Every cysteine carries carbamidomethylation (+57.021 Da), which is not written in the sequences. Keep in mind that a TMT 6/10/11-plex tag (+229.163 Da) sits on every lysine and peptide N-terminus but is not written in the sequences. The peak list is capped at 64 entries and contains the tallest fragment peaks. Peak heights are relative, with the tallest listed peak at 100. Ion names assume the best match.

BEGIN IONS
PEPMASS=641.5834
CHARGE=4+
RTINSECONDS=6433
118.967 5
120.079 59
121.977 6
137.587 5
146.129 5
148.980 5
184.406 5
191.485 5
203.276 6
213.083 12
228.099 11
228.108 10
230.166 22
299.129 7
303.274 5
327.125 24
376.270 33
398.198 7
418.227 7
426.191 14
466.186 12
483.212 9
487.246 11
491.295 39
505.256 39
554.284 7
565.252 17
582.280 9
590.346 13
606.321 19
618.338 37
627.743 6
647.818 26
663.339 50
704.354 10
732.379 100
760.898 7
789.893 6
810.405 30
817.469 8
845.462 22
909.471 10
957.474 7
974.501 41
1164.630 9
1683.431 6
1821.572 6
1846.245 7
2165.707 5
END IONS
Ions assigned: 376.27: y1 | 491.30: y2 | 606.32: y3 | 663.34: y4 | 810.41: y5 | 909.47: y6 | 1164.63: y9 | 418.23: b2 | 505.26: b3 | 618.34: b4 | 732.38: b5 | 845.46: b6 | 974.50: b7 | 487.25: b3-H2O | 957.47: b7-NH3 | 590.35: a4 | 817.47: a6 | 213.08: PD internal | 327.13: PDN internal | 426.19: PDNV internal | 483.21: PDNVG internal | 582.28: PDNVGV internal | 120.08: F immonium | 230.17: whole tag
Peptide: GMSLNLEPDNVGVVVFGN(deam)DK
Estimated confidence: 99%
Other possibilities: none
Molecular formula: C107[13C]8H185N25[15N]2O36S; Precursor mass error: -14.0 ppm; Cleavages seen: 13 of 19; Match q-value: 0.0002; Protein match: ATP synthase F(1) complex subunit alpha, mitochondrial (Atp5f1a, Q03265); Residues whose order the peaks leave open: G1-M2, P8-V11, G12-V14

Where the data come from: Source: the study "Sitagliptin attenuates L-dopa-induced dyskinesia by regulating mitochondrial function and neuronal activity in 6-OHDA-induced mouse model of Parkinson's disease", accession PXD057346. Material from Mus musculus was analysed. The sample: run type: fraction series; material: striatum; mixed conditions: vehicle + L-dopa and sitagliptin + L-dopa; fraction: fraction 07. Proteins were digested with trypsin. Mass spectrometer Orbitrap Exploris 240, fragmentation HCD.